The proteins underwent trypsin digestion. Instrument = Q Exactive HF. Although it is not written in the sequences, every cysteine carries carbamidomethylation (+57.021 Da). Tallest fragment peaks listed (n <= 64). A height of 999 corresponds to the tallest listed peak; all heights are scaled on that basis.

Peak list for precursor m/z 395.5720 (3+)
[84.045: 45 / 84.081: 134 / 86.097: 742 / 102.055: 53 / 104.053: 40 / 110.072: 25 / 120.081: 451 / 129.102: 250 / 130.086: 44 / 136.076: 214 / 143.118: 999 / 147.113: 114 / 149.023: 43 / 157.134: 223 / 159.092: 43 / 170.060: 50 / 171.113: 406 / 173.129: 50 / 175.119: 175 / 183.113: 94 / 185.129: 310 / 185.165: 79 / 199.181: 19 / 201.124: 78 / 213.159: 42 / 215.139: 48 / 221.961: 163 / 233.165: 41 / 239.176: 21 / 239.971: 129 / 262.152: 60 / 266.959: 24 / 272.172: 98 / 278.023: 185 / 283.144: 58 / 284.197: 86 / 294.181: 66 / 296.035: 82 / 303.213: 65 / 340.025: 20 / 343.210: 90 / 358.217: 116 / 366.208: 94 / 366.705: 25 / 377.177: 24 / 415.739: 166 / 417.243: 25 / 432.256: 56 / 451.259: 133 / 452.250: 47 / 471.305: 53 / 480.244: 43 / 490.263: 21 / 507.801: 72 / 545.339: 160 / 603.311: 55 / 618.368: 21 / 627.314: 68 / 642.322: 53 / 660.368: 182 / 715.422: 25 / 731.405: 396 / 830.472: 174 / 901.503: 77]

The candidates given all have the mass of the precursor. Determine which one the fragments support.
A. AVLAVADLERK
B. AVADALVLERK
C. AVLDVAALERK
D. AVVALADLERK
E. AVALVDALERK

Answer: A (AVLAVADLERK). In terms of matched b and y ions, the counts are 14 for A, 6 for B, 9 for C, 9 for D and 10 for E.

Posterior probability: 99%
Peak identities:
84.045,imm E-H2O
84.081,imm K-NH3
86.097,imm L/I
102.055,imm E
129.102,y_1-H2O
130.086,y_1-NH3
143.118,a_2
147.113,y_1
157.134,int LA-CO
171.113,b_2
185.129,int LA
185.165,int VL-CO
213.159,int VL
284.197,b_3
303.213,y_2
366.208,y_6++
415.739,y_7++
432.256,y_3
451.259,y_8++
507.801,y_9++
545.339,y_4
660.368,y_5
731.405,y_6
830.472,y_7
901.503,y_8